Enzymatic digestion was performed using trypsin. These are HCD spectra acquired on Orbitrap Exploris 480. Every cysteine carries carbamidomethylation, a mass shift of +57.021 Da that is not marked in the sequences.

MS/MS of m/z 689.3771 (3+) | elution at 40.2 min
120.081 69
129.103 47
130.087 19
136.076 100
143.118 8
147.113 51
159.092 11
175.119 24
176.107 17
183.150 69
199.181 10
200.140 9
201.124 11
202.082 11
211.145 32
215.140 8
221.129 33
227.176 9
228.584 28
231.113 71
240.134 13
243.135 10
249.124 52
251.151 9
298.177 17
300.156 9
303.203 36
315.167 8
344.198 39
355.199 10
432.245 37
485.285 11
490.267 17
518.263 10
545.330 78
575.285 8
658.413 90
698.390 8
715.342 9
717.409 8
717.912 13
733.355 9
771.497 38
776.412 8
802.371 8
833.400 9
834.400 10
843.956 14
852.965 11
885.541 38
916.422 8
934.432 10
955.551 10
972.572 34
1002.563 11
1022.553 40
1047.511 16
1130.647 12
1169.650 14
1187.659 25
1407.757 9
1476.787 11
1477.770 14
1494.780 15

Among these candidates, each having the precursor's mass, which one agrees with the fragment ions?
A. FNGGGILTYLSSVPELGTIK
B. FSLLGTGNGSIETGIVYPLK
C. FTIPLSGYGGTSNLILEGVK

Option C: FTIPLSGYGGTSNLILEGVK.

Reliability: 0.99
Labelled peaks:
136.076: immonium Y
658.413: y6
545.330: y5
231.113: b2-H2O
120.081: immonium F
183.150: int. IP-CO
249.124: b2
147.113: y1
129.103: y1-H2O
344.198: b3-H2O
771.497: y7
885.541: y8
432.245: y4
303.203: y3
972.572: y9
221.129: a2
211.145: int. IP
1187.659: y12
130.087: y1-NH3
298.177: int. PLS
1494.780: y15
1169.650: y12-H2O
843.956: y17-H2O++
1130.647: y11
201.124: int. LS
202.082: int. SN
852.965: y17++
518.263: int. PLSGY
199.181: int. LI-CO
355.199: int. PLSG
955.551: y9-NH3
243.135: int. LE
227.176: int. LI
300.156: int. LEG
1407.757: y14
698.390: b7-H2O
575.285: int. PLSGYG
315.167: int. SNL
215.140: int. TI